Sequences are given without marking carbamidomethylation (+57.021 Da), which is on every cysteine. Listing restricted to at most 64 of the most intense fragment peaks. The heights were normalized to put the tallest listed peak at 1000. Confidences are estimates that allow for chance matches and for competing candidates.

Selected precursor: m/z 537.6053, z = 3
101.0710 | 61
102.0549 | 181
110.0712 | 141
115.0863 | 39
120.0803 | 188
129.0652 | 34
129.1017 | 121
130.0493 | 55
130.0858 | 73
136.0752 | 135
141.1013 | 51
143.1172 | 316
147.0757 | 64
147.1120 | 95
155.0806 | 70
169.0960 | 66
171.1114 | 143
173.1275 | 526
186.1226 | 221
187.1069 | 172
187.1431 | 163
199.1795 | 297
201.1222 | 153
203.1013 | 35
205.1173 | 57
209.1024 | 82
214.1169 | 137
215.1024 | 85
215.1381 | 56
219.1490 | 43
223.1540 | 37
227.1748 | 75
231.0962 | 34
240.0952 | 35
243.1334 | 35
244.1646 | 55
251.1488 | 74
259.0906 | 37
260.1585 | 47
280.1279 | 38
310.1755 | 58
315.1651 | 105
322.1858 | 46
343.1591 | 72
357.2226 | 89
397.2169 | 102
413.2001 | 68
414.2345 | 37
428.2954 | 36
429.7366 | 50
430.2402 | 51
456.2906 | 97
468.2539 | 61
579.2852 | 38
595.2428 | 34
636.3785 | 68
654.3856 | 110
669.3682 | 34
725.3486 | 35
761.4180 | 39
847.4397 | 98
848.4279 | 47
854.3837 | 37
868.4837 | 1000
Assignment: TVNVELTEEQAHIQ
Probability correct: 99%
PTMs: none | Chemical formula: C68H111N19O26 | Monoisotopic mass: 1609.7948 Da | Error: -0.4 ppm | Intensity explained: 27% | Bonds covered: 8 of 13
What each peak is: 147.0757 y1+; 260.1585 y2+; 397.2169 y3+; 468.2539 y4+; 725.3486 y6+; 201.1222 b2+; 315.1651 b3+; 414.2345 b4+; 129.0652 y1-H2O+; 130.0493 y1-NH3+; 243.1334 y2-NH3+; 579.2852 y5-NH3+; 173.1275 a2+; 322.1858 internal AHI; 343.1591 internal NVE; 101.0710 immonium Q; 102.0549 immonium E; 110.0712 immonium H

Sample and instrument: Digest: trypsin. Spectra were acquired on Q Exactive. Peaks come from MaxQuant's processed lists, in which most multiply charged fragments are given as 1+.